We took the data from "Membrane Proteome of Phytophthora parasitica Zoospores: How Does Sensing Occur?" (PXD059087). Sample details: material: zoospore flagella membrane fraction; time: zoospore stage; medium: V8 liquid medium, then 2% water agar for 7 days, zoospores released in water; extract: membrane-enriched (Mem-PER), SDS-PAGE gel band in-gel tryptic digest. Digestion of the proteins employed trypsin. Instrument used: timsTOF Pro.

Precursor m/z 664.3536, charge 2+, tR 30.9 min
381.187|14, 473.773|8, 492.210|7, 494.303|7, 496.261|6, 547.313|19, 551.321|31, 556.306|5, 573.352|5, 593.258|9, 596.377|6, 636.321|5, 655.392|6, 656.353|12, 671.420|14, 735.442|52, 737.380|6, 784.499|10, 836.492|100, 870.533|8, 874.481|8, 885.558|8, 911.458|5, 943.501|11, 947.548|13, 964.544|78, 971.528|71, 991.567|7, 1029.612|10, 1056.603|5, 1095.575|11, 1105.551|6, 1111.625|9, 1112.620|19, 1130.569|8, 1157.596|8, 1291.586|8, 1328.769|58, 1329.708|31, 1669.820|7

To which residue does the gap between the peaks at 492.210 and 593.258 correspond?
The step is 101.048; threonine (T) has residue mass 101.048 and matches it.

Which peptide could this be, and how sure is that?
SEFQTALGFTVK
Estimated probability: 99%

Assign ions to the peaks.
494.30 [y4], 551.32 [y5], 735.44 [y7], 836.49 [y8], 964.54 [y9], 1111.63 [y10], 556.31 [y10 2+], 492.21 [b4], 593.26 [b5], 473.77 [y9-H2O 2+], 547.31 [y10-H2O 2+]

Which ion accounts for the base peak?
Identity of m/z 836.492: y8 - the last 8 residues (TALGFTVK), charge 1+.

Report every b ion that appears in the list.
b4 and b5.

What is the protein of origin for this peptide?
Calcineurin B protein 2 (AM587_10009865, A0A0W8DNN0), residues 70 to 81; the same sequence is also encoded elsewhere (other genes: 2).

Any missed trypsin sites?
Missed sites: 0.